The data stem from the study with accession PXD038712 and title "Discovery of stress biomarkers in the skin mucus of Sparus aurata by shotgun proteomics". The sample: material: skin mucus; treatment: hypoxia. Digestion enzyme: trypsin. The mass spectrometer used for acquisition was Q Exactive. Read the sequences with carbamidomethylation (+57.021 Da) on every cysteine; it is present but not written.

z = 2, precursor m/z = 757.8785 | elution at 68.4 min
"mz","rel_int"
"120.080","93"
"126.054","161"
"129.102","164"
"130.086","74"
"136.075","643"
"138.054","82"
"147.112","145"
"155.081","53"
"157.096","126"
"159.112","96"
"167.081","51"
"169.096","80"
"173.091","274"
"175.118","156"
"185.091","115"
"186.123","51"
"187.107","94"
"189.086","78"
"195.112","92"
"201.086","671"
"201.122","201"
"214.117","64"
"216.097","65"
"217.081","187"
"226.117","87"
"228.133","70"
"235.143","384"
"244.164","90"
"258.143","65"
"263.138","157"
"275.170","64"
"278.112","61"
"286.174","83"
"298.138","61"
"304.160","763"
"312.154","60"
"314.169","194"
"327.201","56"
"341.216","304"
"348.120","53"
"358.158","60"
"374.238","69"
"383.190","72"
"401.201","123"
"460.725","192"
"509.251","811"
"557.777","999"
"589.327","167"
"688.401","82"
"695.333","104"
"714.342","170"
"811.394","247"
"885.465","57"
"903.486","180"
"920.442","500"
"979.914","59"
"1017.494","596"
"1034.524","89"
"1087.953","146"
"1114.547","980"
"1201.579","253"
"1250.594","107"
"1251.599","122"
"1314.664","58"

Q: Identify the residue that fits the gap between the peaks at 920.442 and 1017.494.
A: The match is proline (P): gap 97.052, residue mass 97.053.

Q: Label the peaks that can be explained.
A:
y1+ +R	175.118
y2+ +E	304.160
y5+ +YID	695.333
y7+ +PQ	920.442
y7++	460.725
y8+ +P	1017.494
y8++	509.251
y9+ +P	1114.547
y9++	557.777
y10+ +S	1201.579
y11+ +L	1314.664
b2+ +AE	201.086
b3+ +L	314.169
b4+ +S	401.201
b4-H2O+	383.190
a2+	173.091
a3+	286.174
int SP-CO	157.096
int SP-H2O	167.081
int SP	185.091
int PP	195.112
int LS	201.122
int PQ	226.117
int IDE	358.158
int PPQYID	714.342
Imm-Y	136.075

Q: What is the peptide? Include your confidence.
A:
1. AELSPPPQYIDER (99%)